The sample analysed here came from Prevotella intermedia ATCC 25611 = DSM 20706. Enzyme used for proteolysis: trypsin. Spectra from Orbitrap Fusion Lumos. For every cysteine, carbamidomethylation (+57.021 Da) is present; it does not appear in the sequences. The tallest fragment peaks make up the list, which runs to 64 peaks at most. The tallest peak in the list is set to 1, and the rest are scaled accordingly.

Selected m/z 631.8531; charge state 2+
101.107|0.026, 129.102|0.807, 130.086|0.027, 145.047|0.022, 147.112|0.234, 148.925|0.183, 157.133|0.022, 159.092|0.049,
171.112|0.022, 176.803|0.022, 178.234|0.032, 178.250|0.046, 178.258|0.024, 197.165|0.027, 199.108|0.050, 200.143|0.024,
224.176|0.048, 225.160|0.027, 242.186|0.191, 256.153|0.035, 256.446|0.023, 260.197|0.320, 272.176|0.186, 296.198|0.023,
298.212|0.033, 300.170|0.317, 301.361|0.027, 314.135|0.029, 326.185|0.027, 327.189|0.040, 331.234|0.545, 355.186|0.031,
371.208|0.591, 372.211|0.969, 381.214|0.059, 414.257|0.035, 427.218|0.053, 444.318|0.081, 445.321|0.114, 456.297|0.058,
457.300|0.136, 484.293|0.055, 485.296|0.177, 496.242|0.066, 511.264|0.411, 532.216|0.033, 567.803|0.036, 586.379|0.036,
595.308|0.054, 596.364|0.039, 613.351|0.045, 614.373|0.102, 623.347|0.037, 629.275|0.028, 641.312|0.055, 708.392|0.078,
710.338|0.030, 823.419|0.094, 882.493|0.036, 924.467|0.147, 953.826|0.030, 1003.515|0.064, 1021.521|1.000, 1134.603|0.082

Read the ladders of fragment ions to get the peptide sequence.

A precursor at m/z 631.8531 with charge 2+ means a neutral mass of 1261.692 Da.

y series, C-terminal end first, starting from the mass of water plus a proton (19.018):
y1 147.112: +128.094 = K
y3 381.214: +234.102 = a gap, perhaps A + Y, or F + S, or H + P
y4 496.242: +115.028 = D
y5 595.308: +99.066 = V
y6 708.392: +113.084 = L/I
y7 823.419: +115.027 = D
y8 924.467: +101.048 = T
y9 1021.521: +97.054 = P
y10 1134.603: +113.082 = L/I
From the last y ion to the intact peptide (MH+): 128.10 = K

b series, N-terminal end first, starting from the mass of a proton (1.007):
b2 242.186: +241.179 = a gap, perhaps K + L/I
b? 882.493: +640.307 = residues left unassigned
How far from the last b ion to MH+ minus water? 362.20 = residues left unassigned

Putting the steps together: KLPTDLVD[gap 234.102]K. This is not a full sequence. I and L are not distinguished.

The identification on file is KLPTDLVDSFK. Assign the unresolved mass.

- SF: calculated 234.100, observed 234.102
The peptide's calculated mass is 1261.692 Da.

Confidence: near certain, 99%
Matched peaks: a1 (101.107); y1-18 (129.102); y1-17 (130.086); y1 (147.112); b2-18 (224.176); b2-17 (225.160); b2 (242.186); internal-PTD (314.135); y3 (381.214); internal-LPTD (427.218); y4 (496.242); y9^2 (511.264); y10^2 (567.803); y5 (595.308); internal-PTDLVD (641.312); y6 (708.392); y7 (823.419); b8 (882.493); y8 (924.467); y9-18 (1003.515); y9 (1021.521); y10 (1134.603)